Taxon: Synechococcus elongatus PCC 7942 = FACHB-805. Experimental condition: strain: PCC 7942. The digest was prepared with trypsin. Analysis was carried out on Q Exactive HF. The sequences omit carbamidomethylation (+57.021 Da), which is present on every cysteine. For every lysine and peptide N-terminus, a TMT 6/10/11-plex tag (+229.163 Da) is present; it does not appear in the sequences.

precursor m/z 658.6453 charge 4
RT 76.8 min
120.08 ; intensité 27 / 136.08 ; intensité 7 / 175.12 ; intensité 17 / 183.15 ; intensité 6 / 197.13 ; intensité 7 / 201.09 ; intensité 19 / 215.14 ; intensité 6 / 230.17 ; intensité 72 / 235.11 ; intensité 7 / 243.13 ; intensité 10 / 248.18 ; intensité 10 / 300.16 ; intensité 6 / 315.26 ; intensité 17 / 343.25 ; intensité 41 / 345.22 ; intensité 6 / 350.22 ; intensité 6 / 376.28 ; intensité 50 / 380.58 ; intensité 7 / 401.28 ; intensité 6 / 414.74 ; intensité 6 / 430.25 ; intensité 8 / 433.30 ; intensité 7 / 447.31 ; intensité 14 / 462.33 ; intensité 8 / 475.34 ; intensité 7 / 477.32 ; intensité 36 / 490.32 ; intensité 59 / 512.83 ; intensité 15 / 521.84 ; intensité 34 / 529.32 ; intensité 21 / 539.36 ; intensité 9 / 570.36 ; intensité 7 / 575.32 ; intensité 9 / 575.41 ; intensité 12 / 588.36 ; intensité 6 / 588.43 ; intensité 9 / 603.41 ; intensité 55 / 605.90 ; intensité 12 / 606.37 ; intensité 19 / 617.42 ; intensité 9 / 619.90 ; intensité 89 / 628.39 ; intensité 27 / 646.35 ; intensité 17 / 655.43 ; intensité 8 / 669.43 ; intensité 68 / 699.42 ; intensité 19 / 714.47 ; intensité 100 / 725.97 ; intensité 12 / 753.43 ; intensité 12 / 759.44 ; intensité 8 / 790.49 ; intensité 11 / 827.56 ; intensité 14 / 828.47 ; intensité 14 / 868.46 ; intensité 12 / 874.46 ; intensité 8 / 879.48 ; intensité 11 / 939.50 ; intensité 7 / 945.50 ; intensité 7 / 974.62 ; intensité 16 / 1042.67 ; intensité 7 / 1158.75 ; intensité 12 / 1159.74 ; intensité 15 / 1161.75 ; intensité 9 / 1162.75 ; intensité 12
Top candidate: KITPGSPVVIELADFETK
Confidence: high
Formula: C113[13C]12H206N23[15N]3O34
Theoretical neutral mass: 2630.5503 Da
Precursor mass error: +0.7 ppm
Marked peaks: b8^2 = 619.90 | tag ion = 230.17 | b9^2 = 669.43 | y1 = 376.28 | y2 = 477.32 | b6^2 = 521.84 | immonium F = 120.08 | y3 = 606.37 | b6-H2O^2 = 512.83 | b10^2 = 725.97 | y4 = 753.43 | y5 = 868.46 | b11^2 = 790.49 | b6 = 1042.67 | y6 = 939.50 | b7^2 = 570.36 | int(LAD) = 300.16 | y3-H2O = 588.36 | b3^2 = 401.28
Probable second peptide in the scan: EAVVAEAEADIATEVAR, 3+, precursor 658.35. Ions: y1 = 175.12 | y3 = 345.22 | b2 = 430.25 | b3 = 529.32 | y5 = 575.32 | b4 = 628.39 | y6 = 646.35 | b5 = 699.42 | y7 = 759.44 | b6 = 828.47 | y8 = 874.46 | y9 = 945.50